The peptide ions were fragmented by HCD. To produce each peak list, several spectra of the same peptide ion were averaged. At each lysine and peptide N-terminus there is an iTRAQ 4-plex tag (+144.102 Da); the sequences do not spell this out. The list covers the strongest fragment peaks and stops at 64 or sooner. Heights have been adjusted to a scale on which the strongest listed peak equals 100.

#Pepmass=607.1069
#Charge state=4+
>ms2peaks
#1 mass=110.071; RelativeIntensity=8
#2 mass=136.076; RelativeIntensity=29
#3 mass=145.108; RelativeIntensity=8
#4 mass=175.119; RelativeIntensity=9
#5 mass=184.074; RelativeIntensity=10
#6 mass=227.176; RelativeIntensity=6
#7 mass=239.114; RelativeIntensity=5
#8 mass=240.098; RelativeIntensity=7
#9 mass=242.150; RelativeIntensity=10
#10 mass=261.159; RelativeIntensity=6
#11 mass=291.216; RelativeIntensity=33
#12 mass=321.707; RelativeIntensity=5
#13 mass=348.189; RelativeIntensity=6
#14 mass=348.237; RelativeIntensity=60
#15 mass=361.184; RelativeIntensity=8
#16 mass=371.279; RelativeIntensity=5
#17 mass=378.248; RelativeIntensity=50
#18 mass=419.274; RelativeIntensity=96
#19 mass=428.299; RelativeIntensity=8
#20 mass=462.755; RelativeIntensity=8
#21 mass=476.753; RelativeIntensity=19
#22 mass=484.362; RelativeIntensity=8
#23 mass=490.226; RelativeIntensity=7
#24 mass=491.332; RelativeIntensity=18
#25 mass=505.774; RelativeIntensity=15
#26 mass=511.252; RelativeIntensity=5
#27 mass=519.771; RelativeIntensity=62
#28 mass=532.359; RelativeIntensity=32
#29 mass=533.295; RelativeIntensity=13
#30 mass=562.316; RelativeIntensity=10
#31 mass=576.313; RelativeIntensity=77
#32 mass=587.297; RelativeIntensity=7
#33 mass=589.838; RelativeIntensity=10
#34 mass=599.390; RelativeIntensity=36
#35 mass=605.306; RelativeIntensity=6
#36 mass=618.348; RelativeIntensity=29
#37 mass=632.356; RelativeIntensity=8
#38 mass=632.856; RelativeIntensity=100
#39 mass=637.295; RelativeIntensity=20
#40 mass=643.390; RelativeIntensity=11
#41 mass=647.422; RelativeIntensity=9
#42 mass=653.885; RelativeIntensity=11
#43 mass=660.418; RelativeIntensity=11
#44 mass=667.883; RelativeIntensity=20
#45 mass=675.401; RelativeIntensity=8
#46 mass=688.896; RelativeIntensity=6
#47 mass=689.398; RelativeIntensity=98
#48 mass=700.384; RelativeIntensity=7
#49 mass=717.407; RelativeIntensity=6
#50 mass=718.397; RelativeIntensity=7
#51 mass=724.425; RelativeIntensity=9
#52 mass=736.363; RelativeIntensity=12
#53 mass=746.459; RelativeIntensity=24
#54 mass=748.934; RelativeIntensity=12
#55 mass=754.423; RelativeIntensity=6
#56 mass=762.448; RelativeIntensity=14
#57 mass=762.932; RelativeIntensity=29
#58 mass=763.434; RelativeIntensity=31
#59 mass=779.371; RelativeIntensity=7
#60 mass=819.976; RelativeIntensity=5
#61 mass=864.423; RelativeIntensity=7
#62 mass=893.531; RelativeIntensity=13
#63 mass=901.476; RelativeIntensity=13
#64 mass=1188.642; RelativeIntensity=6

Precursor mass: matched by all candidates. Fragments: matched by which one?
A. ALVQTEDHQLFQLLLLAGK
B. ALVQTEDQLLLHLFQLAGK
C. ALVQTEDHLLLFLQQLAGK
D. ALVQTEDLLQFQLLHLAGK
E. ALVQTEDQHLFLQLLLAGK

(C)
Counting the matched b and y ions gives 7 for A, 7 for B, 12 for C, 6 for D and 6 for E.

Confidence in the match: 0.99
Fragment annotation: 110.071 is H immonium; 145.108 is tag ion; 227.176 is int. LL; 242.150 is int. LQ; 261.159 is int. LF; 291.216 is y1; 348.237 is y2; 419.274 is y3; 428.299 is b3; 519.771 is b8++; 532.359 is y4; 576.313 is b9++; 632.856 is b10++; 643.390 is y5-NH3; 660.418 is y5; 689.398 is b11++; 754.423 is b12-NH3++; 762.932 is b12++; 763.434 is b12++ isotope; 901.476 is b7